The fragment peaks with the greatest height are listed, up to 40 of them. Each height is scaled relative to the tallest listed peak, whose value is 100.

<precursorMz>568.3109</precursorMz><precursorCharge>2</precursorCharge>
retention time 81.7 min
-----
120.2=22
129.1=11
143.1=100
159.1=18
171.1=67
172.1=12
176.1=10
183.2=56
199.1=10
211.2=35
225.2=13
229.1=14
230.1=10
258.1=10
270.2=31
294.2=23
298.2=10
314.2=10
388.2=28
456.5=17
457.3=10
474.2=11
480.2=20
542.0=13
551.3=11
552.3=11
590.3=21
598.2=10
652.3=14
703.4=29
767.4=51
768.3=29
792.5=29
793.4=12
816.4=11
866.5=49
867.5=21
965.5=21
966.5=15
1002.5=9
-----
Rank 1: GIVVDTAWFK 0.99
Modified residues: none | Theoretical neutral mass: 1134.6073 Da | Precursor mass error: -0.1 ppm | Share of listed intensity explained: 56% | Cleavages seen: 7 of 9 | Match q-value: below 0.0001 | From protein: Probable allantoicase (alc, I7FL39) | Residues: 85-94 | Species: Mycolicibacterium smegmatis | Residues the ladder does not order: G1-I2, F9-K10
Ions assigned:
120.2  imm F
129.1  y1-H2O
143.1  a2
159.1  imm W
171.1  b2
270.2  b3
294.2  y2
480.2  y3
551.3  y4
652.3  y5
767.4  y6
768.3  y6 M+1
866.5  y7
867.5  y7 M+1
965.5  y8
966.5  y8 M+1

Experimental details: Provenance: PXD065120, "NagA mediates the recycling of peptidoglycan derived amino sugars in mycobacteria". The biological source of the sample is Mycolicibacterium smegmatis. The sample: material: whole cells; medium: Middlebrook 7H9; time: mid-exponential phase (OD600 0.8); genotype: nagA deletion mutant. Protease: trypsin. Data acquired on Orbitrap Fusion. Expect fragment mass errors of up to 0.5 m/z.